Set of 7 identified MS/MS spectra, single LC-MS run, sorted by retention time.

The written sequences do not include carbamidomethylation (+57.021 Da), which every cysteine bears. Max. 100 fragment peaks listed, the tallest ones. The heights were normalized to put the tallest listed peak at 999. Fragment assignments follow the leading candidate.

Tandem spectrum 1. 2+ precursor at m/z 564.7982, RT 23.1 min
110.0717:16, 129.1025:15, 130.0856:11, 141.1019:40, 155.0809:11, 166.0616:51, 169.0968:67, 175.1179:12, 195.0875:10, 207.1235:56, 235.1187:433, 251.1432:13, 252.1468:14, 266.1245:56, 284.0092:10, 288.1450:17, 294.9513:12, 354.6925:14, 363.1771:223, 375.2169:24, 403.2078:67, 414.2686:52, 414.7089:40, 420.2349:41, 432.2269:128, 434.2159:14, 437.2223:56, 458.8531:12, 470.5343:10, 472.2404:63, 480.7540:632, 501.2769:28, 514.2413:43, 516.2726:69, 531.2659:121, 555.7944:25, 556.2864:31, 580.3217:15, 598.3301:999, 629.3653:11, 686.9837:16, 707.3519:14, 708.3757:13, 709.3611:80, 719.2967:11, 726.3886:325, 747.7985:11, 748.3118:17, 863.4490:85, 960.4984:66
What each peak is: 175.1179: y1 +R, 501.2769: y5, 251.1432: y5^2, 598.3301: y6 +P, 726.3886: y7 +Q, 863.4490: y8 +H, 432.2269: y8^2, 960.4984: y9 +P, 480.7540: y9^2, 516.2726: y10^2 +A, 169.0968: b2 +PA, 403.2078: b4 +PH, 531.2659: b5 +Q, 580.3217: y6-18, 708.3757: y7-18, 709.3611: y7-17, 354.6925: y7-18^2, 472.2404: y9-17^2, 514.2413: b5-17, 141.1019: a2, 555.7944: prec-18^2, 556.2864: prec-17^2, 207.1235: PH-28 internal, 235.1187: PH internal, 266.1245: HQ internal, 363.1771: PHQ internal, 434.2159: APHQ internal, 110.0717: imm. H
Peptide call: PAPHQPPAASR
Match probability: 99%
PTMs: none
Monoisotopic mass: 1127.5836 Da
Backbone bonds with an ion: 7 of 10
Order taken from the database: P7-S10

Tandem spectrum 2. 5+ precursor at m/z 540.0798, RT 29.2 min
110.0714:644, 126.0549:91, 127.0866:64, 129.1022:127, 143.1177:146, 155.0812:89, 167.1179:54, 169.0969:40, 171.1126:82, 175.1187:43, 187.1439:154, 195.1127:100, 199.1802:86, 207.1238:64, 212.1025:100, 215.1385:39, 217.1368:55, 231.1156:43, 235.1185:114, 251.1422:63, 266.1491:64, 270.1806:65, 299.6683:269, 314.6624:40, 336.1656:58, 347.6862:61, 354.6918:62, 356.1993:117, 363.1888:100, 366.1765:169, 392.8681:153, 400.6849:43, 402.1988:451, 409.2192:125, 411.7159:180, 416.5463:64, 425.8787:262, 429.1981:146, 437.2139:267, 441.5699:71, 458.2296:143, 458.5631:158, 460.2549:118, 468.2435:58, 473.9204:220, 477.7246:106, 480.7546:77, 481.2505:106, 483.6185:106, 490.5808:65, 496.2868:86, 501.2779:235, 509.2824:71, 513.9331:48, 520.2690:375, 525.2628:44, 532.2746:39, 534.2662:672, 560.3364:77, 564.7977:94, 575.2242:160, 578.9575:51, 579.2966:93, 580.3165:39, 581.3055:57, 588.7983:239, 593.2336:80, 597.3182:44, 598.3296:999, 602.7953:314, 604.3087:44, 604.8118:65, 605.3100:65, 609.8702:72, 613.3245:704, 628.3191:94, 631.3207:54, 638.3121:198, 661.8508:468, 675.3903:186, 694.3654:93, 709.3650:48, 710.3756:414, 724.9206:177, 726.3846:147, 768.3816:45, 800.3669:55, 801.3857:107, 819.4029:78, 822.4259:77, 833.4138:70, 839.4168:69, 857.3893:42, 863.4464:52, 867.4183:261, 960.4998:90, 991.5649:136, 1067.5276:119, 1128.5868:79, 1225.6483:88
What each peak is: 175.1187: y1 +R, 501.2779: y5, 251.1422: y5^2, 598.3296: y6 +P, 299.6683: y6^2, 726.3846: y7 +Q, 863.4464: y8 +H, 960.4998: y9 +P, 480.7546: y9^2, 1128.5868: y11 +PA, 564.7977: y11^2, 1225.6483: y12 +P, 613.3245: y12^2, 409.2192: y12^3, 661.8508: y13^2 +P, 441.5699: y13^3, 710.3756: y14^2 +P, 473.9204: y14^3, 520.2690: y27^5, 833.4138: b18^2, 580.3165: y6-18, 581.3055: y6-17, 709.3650: y7-17, 354.6918: y7-18^2, 604.8118: y12-17^2, 212.1025: GGP internal, 266.1491: APP internal, 460.2549: PPPPA internal, 628.3191: PPAPHQ internal, 631.3207: PHEGPL internal, 110.0714: imm. H, 605.3100: y12-17^2 13C
Peptide call: [Acetyl]-GGGPGAPHEGPLHAPPPPAPHQPPAASR
Match probability: 90%
PTMs: acetylation on the N-terminus
Monoisotopic mass: 2695.3368 Da
Backbone bonds with an ion: 12 of 27
Order taken from the database: G2-A14, P24-S27

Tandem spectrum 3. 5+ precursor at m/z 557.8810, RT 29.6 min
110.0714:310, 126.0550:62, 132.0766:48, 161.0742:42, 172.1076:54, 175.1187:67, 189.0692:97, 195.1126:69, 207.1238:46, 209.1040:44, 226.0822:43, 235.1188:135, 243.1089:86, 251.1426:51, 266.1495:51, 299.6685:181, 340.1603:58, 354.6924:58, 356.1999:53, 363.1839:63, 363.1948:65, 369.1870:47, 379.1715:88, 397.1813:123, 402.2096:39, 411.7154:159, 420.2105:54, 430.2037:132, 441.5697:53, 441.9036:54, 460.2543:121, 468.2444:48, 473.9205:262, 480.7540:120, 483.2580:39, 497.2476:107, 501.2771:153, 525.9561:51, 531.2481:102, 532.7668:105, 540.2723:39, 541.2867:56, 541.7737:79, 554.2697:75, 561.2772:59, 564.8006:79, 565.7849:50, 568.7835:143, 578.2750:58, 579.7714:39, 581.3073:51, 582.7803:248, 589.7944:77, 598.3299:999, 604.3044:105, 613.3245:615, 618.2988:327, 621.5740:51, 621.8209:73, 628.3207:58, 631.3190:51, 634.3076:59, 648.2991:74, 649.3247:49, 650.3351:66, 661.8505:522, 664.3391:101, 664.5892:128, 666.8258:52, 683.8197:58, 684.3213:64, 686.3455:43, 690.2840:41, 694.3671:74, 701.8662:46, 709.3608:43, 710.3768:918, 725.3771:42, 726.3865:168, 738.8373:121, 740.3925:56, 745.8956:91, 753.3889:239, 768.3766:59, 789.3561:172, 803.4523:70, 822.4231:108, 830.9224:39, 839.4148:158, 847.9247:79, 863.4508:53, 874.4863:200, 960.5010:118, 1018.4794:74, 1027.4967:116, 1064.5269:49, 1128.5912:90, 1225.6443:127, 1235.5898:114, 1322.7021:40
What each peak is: 175.1187: y1 +R, 501.2771: y5, 251.1426: y5^2, 598.3299: y6 +P, 299.6685: y6^2, 726.3865: y7 +Q, 863.4508: y8 +H, 960.5010: y9 +P, 480.7540: y9^2, 1128.5912: y11 +PA, 564.8006: y11^2, 1225.6443: y12 +P, 613.3245: y12^2, 1322.7021: y13 +P, 661.8505: y13^2, 441.5697: y13^3, 710.3768: y14^2 +P, 473.9205: y14^3, 745.8956: y15^2 +A, 753.3889: y22^3, 189.0692: b2 +MG, 579.7714: b13^2, 648.2991: b14^2 +H, 683.8197: b15^2 +A, 581.3073: y6-17, 709.3608: y7-17, 354.6924: y7-18^2, 701.8662: y14-17^2, 161.0742: a2, 195.1126: PP internal, 207.1238: PH-28 internal, 209.1040: HA internal, 235.1188: PH internal, 266.1495: APP internal, 460.2543: PPPPA internal, 628.3207: PPAPHQ internal, 631.3190: PHEGPL internal, 110.0714: imm. H, 441.9036: y13^3 13C, 684.3213: b15^2 13C
Peptide call: MGGGPGAPHEGPLHAPPPPAPHQPPAASR
Match probability: 99%
PTMs: none
Monoisotopic mass: 2784.3667 Da
Backbone bonds with an ion: 14 of 28
Order taken from the database: M1-G2, G3-A7, P8-L13, P19-A20, P25-S28

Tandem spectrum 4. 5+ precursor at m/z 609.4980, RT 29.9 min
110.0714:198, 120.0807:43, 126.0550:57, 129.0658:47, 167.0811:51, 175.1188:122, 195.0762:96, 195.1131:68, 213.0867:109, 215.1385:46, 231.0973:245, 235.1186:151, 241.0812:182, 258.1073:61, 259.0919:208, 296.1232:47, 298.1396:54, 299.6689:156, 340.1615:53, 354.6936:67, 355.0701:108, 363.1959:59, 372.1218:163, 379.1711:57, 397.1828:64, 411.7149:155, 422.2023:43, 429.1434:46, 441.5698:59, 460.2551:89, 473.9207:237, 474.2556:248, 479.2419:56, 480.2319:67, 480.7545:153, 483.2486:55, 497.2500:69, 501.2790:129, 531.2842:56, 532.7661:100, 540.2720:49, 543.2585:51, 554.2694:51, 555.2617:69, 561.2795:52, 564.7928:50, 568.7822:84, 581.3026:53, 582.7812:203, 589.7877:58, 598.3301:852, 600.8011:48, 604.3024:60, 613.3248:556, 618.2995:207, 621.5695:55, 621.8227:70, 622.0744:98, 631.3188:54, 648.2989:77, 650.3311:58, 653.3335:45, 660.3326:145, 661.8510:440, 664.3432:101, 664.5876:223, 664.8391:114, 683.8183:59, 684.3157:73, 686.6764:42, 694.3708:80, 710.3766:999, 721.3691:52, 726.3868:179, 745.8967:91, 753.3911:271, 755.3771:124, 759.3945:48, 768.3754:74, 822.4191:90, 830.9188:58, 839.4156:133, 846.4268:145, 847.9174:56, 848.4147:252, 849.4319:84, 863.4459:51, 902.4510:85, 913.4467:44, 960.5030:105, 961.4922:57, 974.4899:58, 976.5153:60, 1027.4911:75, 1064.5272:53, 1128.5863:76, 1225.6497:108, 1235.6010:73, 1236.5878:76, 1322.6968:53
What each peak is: 175.1188: y1 +R, 501.2790: y5, 598.3301: y6 +P, 299.6689: y6^2, 726.3868: y7 +Q, 863.4459: y8 +H, 960.5030: y9 +P, 480.7545: y9^2, 1128.5863: y11 +PA, 564.7928: y11^2, 1225.6497: y12 +P, 613.3248: y12^2, 1322.6968: y13 +P, 661.8510: y13^2, 441.5698: y13^3, 710.3766: y14^2 +P, 473.9207: y14^3, 745.8967: y15^2 +A, 753.3911: y22^3, 259.0919: b2 +EE, 581.3026: y6-17, 354.6936: y7-18^2, 846.4268: y8-17, 653.3335: y13-17^2, 241.0812: b2-18, 372.1218: b3-18, 429.1434: b4-18, 231.0973: a2, 129.0658: GA internal, 195.1131: PP internal, 235.1186: PH internal, 460.2551: PPPPA internal, 631.3188: PHEGPL internal, 110.0714: imm. H, 474.2556: y14^3 13C
Peptide call: EEMGGGPGAPHEGPLHAPPPPAPHQPPAASR
Match probability: 90%
PTMs: none
Monoisotopic mass: 3042.4519 Da
Backbone bonds with an ion: 13 of 30
Order taken from the database: M3-A9, P10-H16, P21-A22, P27-S30

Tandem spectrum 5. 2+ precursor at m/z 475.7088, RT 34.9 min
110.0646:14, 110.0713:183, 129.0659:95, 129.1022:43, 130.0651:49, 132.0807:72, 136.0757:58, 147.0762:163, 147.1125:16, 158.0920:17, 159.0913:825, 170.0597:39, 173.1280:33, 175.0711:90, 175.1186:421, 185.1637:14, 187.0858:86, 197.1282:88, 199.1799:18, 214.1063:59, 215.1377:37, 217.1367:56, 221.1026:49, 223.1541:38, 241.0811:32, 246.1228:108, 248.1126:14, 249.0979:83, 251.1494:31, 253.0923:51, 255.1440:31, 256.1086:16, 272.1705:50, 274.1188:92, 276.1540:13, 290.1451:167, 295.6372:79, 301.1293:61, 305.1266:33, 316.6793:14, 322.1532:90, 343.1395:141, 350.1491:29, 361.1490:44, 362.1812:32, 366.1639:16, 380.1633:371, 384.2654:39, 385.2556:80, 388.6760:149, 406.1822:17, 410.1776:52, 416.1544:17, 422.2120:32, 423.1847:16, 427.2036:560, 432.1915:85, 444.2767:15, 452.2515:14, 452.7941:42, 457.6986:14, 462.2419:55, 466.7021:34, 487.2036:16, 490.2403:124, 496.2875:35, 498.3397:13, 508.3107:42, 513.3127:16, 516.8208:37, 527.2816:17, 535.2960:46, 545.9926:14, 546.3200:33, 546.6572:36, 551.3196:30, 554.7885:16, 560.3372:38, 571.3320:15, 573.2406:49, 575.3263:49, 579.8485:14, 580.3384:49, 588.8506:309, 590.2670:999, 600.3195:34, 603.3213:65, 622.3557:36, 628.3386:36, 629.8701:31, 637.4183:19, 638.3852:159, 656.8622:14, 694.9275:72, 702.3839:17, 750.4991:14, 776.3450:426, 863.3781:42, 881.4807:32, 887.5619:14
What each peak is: 175.1186: y1 +R, 290.1451: y2 +D, 427.2036: y3 +H, 590.2670: y4 +Y, 295.6372: y4^2, 776.3450: y5 +W, 388.6760: y5^2, 863.3781: y6 +S, 432.1915: y6^2, 175.0711: b2 +SS, 361.1490: b3 +W, 158.0920: y1-17, 410.1776: y3-17, 573.2406: y4-17, 380.1633: y5-17^2, 423.1847: y6-18^2, 343.1395: b3-18, 147.0762: a2, 466.7021: prec-18^2, 246.1228: SW-28 internal, 253.0923: HD internal, 256.1086: SW-18 internal, 274.1188: SW internal, 301.1293: YH internal, 322.1532: WY-28 internal, 350.1491: WY internal, 416.1544: YHD internal, 487.2036: WYH internal, 110.0713: imm. H, 136.0757: imm. Y, 159.0913: imm. W
Peptide call: SSWYHDR
Match probability: 99%
PTMs: none
Monoisotopic mass: 949.4042 Da
Backbone bonds with an ion: 6 of 6
Order taken from the database: none

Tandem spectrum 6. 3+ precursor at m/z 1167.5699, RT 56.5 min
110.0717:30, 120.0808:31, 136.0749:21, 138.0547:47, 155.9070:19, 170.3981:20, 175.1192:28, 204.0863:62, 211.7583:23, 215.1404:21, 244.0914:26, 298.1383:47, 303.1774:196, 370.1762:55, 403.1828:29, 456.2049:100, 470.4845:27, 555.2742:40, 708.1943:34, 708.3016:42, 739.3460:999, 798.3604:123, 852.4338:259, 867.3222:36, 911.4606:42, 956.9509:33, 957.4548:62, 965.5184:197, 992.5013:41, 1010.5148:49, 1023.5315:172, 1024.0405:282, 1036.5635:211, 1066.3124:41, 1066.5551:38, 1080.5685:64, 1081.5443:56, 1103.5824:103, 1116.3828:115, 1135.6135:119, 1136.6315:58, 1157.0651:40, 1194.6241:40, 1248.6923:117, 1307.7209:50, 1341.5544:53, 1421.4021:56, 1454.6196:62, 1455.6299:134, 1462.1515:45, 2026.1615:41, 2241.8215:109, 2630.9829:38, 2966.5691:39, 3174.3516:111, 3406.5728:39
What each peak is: 175.1192: y1 +R, 303.1774: y2 +Q, 739.3460: y6, 370.1762: y6^2, 852.4338: y7 +I, 965.5184: y8 +L, 1036.5635: y9 +A, 1135.6135: y10 +V, 1248.6923: y11 +L, 1023.5315: y18^2, 215.1404: IT internal, 244.0914: NE internal, 456.2049: PTEQ internal, 555.2742: PTEQV internal, 110.0717: imm. H, 136.0749: imm. Y, 1024.0405: y18^2 13C
Peptide call: SITCLTCQGTGYIPTEQVNELVALIPHSDQR
Match probability: 90%
PTMs: only the fixed ones
Monoisotopic mass: 3499.7076 Da
Backbone bonds with an ion: 9 of 30
Order taken from the database: S1-I13, P14-E20, P26-D29

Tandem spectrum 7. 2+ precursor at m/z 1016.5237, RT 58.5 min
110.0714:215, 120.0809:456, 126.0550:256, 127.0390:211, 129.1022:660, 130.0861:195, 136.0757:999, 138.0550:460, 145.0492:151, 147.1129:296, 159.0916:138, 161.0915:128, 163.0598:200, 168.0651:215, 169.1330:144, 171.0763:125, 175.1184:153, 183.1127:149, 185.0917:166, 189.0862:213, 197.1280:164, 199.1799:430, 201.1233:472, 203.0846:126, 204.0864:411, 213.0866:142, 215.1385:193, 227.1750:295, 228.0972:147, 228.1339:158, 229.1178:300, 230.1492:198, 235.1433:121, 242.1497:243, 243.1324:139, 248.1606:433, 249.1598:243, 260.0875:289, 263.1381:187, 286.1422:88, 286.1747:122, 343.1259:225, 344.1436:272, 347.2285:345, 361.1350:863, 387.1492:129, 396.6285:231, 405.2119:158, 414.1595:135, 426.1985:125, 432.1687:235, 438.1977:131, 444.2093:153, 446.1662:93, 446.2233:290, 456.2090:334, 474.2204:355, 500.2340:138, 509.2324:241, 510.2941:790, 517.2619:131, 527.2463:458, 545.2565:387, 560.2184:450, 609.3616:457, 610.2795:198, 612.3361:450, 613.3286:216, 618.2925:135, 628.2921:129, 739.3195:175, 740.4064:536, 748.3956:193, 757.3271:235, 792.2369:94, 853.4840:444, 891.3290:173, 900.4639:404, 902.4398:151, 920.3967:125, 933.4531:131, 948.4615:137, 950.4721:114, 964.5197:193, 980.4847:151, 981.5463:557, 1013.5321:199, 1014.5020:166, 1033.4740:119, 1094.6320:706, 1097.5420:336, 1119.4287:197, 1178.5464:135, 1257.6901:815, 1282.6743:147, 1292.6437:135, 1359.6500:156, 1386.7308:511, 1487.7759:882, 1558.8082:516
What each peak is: 147.1129: y1 +K, 248.1606: y2 +T, 347.2285: y3 +V, 510.2941: y4 +Y, 609.3616: y5 +V, 740.4064: y6 +M, 853.4840: y7 +L, 981.5463: y8 +Q, 1094.6320: y9 +L, 1257.6901: y10 +Y, 1386.7308: y11 +E, 1487.7759: y12 +T, 1558.8082: y13 +A, 189.0862: b2 +TS, 361.1350: b4 +GD, 474.2204: b5 +L, 545.2565: b6 +A, 1292.6437: b12, 129.1022: y1-18, 130.0861: y1-17, 230.1492: y2-18, 964.5197: y8-17, 171.0763: b2-18, 228.0972: b3-18, 343.1259: b4-18, 456.2090: b5-18, 527.2463: b6-18, 628.2921: b7-18, 757.3271: b8-18, 920.3967: b9-18, 1033.4740: b10-18, 161.0915: a2, 446.2233: a5, 517.2619: a6, 183.1127: VT-18 internal, 201.1233: VT internal, 229.1178: DL internal, 235.1433: VY-28 internal, 242.1497: LQ internal, 260.0875: SGD internal, 263.1381: VY internal, 286.1422: GDL internal, 286.1747: LAT internal, 405.2119: YLQ internal, 136.0757: imm. Y
Peptide call: TSGDLATEYLQLMVYVTK
Match probability: 90%
PTMs: none
Monoisotopic mass: 2031.0234 Da
Backbone bonds with an ion: 15 of 17
Order taken from the database: T1-S2, G3-D4

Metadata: This one is from Homo sapiens. Precursors were fragmented using HCD.